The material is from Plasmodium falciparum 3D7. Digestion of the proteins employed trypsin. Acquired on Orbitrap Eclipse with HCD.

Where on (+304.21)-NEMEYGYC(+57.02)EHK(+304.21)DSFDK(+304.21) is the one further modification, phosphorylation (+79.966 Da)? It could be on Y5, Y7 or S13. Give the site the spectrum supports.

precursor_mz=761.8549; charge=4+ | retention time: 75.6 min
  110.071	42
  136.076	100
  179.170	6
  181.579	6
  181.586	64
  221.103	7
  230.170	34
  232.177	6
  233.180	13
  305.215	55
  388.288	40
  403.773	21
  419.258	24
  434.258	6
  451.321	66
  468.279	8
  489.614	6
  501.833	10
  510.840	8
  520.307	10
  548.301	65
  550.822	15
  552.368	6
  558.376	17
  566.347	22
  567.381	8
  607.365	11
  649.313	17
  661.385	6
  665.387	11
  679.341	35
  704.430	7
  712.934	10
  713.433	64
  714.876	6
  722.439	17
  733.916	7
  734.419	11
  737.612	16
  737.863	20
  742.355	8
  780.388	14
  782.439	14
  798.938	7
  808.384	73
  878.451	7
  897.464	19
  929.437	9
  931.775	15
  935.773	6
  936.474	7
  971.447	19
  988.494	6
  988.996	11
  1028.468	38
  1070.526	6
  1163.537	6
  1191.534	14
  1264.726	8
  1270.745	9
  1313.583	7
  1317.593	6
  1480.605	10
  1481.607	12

Result: site S13, (+304.21)-NEMEYGYC(+57.02)EHK(+304.21)DS(+79.97)FDK(+304.21). Supporting ion data: b7 at 1191.534 and b9 at 1480.605. Fit: S13, not Y7. A fit to b5 at 971.447, b6 at 1028.468 and b7 at 1191.534 is obtained with S13 and not with Y5.

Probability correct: 99%
Fragment annotation: immonium H 110.071 | immonium Y 136.076 | whole tag 305.215 | b1 419.258 | y1 451.321 | a2 520.307 | b2 548.301 | y2 566.347 | y6-H3PO4^2 665.387 | b3 679.341 | y7-H3PO4^2 733.916 | y7-H3PO4^2 isotope 734.419 | a4 780.388 | y4-H3PO4 782.439 | b4 808.384 | y9-H3PO4^2 878.451 | y5-H3PO4 897.464 | b5 971.447 | y11-H3PO4^2 988.494 | y11-H3PO4^2 isotope 988.996 | b6 1028.468 | a7 1163.537 | b7 1191.534 | y15^2 1313.583 | b9 1480.605 | b9 isotope 1481.607